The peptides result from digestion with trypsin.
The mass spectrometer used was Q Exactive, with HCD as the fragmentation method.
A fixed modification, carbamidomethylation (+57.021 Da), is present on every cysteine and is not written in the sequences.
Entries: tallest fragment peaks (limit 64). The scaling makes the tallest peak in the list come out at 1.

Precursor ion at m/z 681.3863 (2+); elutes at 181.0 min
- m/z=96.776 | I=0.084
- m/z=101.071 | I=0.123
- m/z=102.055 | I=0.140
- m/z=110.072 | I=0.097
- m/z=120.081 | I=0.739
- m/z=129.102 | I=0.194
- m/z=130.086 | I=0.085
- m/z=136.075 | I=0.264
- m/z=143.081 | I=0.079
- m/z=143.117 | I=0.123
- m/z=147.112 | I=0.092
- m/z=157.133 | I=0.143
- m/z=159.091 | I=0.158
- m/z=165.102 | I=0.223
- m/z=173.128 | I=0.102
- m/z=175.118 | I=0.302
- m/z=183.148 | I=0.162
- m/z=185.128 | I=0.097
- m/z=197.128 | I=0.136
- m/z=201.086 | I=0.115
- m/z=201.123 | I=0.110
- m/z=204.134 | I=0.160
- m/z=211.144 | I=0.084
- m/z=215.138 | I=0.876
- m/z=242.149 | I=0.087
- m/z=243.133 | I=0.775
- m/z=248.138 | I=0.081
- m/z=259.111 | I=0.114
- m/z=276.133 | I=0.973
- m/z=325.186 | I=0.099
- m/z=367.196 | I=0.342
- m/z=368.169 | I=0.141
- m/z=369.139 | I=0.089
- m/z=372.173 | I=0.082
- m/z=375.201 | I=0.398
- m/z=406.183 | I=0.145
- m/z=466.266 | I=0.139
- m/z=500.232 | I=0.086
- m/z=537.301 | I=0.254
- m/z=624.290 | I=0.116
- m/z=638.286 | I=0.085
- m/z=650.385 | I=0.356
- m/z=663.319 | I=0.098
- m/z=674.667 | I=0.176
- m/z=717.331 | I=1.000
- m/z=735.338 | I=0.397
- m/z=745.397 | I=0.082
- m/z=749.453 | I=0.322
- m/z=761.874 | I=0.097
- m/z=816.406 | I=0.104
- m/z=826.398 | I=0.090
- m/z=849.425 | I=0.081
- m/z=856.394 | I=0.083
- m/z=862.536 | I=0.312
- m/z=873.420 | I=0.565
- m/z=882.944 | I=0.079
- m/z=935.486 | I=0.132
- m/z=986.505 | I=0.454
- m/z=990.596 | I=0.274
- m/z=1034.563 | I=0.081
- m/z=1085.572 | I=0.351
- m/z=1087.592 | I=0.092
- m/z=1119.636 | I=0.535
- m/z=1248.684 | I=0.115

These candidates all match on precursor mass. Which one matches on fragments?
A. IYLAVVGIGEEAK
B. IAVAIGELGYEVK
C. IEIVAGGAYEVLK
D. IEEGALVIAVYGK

IEEGALVIAVYGK (D).

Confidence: 99%
Annotated peaks: 147.11 y1, 204.13 y2, 367.20 y3, 466.27 y4, 537.30 y5, 650.39 y6, 749.45 y7, 862.54 y8, 990.60 y10, 1119.64 y11, 1248.68 y12, 243.13 b2, 372.17 b3, 500.23 b5, 129.10 y1-H2O, 130.09 y1-NH3, 215.14 a2, 242.15 int. GAL, 102.06 immonium E, 136.08 immonium Y